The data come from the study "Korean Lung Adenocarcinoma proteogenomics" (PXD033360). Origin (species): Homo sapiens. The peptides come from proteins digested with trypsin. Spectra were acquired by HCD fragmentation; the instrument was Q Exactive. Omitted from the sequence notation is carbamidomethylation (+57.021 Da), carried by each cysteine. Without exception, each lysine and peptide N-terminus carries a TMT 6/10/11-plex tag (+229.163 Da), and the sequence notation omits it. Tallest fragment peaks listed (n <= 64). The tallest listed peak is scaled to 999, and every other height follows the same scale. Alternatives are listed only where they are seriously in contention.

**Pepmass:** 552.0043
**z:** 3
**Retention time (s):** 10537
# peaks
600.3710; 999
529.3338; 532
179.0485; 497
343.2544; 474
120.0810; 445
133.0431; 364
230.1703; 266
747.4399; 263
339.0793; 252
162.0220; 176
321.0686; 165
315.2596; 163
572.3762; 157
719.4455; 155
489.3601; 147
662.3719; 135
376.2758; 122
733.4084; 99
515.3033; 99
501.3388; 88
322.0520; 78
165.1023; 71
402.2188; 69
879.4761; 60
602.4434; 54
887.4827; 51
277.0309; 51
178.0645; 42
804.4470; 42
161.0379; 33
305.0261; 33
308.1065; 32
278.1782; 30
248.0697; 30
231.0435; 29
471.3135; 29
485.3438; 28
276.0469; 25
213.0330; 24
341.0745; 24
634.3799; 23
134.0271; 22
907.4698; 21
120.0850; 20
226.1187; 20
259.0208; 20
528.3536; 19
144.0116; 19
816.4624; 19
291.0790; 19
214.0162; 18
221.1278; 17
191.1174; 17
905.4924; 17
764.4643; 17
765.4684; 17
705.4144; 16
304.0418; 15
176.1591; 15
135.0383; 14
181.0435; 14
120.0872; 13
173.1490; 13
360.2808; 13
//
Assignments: F immonium (120.0810) | intact tag (230.1703) | y1 (376.2758) | b2 (402.2188) | y2 (489.3601) | b3 (515.3033) | y3 (602.4434) | a4 (634.3799) | b4 (662.3719) | a5 (705.4144) | b5 (733.4084) | b6 (804.4470) | b7-H2O (887.4827) | b7 (905.4924)
Matches:
* GDLFAATFLIK | 99%
Theoretical neutral mass: 1652.9907 Da; Intensity explained: 23%; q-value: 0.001; Organism: Homo sapiens; Measured neutral mass: 1652.991 Da; Residues the ladder does not order: G1-D2